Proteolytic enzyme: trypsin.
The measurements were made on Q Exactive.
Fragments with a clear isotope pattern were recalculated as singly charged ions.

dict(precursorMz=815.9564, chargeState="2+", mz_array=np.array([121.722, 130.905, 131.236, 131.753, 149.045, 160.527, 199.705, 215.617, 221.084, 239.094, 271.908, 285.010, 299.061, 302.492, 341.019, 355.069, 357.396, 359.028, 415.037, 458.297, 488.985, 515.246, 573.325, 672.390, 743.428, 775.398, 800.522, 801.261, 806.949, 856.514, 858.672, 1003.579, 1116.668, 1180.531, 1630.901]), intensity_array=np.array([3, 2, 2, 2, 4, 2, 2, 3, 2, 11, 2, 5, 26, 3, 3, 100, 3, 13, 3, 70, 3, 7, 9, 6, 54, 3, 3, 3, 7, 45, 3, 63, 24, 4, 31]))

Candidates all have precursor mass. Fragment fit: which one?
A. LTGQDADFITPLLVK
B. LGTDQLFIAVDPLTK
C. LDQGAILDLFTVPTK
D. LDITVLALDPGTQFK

The answer is B. Matched b and y ions per candidate: 2 for A, 9 for B, 0 for C and 0 for D.

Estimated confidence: 0.99
Fragment annotation:
- 458.30: y4
- 515.25: b5
- 573.33: y5
- 672.39: y6
- 743.43: y7
- 775.40: b7
- 806.95: p-H2O^2
- 856.51: y8
- 1003.58: y9
- 1116.67: y10
- 1630.90: p